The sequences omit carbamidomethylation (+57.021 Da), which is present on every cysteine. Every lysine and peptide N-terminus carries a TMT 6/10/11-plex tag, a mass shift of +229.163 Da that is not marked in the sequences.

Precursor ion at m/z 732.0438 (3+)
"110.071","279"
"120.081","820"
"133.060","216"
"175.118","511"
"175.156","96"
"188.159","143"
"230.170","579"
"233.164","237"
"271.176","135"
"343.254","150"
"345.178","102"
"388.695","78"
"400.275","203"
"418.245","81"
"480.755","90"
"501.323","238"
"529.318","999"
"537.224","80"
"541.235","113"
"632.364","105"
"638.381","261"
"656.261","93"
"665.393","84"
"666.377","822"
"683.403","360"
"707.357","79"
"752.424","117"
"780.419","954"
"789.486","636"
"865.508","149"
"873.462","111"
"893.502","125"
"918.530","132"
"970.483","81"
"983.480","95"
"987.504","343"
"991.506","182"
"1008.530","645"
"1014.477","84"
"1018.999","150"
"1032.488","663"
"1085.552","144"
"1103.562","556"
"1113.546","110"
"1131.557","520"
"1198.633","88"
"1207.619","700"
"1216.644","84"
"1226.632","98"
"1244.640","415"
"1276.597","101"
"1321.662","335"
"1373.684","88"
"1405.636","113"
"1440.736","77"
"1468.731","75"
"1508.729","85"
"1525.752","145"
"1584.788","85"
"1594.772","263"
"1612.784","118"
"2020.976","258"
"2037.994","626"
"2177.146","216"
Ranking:
#1 SKDESSDNFGSFFLR	confident
Modifications: only the fixed ones
Mass error: -0.6 ppm
Explained intensity: 33%
Backbone bonds with an ion: 8 of 14
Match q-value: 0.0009
From protein: Leucine-rich PPR motif-containing protein, mitochondrial (Lrpprc, Q6PB66)
Position in protein: 363-377
Taxon: Mus musculus
Termini: one end was not made by the enzyme
Order not fixed by the main ion series: S1-D3, S5-D7, F12-L14
Matched peaks: imm(F) = 120.08 | b7 = 1207.62 | b3 = 789.49 | cleaved tag = 230.17 | y1 = 175.12 | y8 = 987.50 | b8 = 1321.66 | b11-18 = 1594.77 | b10 = 1525.75 | y2-17 = 271.18 | b4 = 918.53 | b11 = 1612.78 | y12 = 1405.64 | y7 = 873.46 | y11 = 1276.60 | b10-17 = 1508.73 | a11 = 1584.79 | y3-17 = 418.25 | y8-17 = 970.48 | a9 = 1440.74 | b9 = 1468.73

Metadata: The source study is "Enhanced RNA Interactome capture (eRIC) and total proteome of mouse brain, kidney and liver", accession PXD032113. Sample from Mus musculus. Sample conditions: strain: C57BL/6J; genotype: wild type. The protein sample was treated with trypsin for digestion. Mass spectrometer: Orbitrap Fusion Lumos.